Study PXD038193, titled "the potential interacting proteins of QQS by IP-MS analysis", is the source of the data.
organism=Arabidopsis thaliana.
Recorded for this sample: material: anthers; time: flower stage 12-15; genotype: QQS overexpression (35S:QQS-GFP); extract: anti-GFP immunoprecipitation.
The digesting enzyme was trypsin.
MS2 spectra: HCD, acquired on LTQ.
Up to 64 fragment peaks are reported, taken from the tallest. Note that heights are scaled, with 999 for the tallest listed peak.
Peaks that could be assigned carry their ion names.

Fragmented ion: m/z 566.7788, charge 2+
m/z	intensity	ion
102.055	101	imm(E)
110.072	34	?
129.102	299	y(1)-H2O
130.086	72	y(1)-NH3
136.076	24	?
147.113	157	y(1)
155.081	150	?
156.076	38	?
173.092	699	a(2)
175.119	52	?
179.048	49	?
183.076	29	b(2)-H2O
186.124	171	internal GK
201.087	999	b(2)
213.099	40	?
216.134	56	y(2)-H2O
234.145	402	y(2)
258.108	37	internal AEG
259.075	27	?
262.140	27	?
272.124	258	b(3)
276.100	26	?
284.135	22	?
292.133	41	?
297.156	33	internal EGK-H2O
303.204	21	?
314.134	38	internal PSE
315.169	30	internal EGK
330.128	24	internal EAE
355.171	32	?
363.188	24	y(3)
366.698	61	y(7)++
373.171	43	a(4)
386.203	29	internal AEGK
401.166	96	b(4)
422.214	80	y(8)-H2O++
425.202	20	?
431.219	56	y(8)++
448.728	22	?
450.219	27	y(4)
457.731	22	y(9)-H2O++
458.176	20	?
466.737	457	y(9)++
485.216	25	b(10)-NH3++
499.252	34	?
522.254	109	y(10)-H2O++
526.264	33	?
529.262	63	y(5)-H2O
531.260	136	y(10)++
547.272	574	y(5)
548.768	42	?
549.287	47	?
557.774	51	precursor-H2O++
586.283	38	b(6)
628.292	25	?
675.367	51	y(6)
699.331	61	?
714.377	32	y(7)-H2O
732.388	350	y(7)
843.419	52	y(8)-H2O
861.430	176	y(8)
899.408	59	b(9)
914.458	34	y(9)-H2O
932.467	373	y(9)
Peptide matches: {"AEAEGKPSESK": "confident"}
Modified residues: none
Chemical formula: C46H77N13O20
Intensity explained: 88%
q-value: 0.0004
Precursor neutral mass: 1131.543 Da
Termini: one end was not made by the enzyme
Order taken from the database: none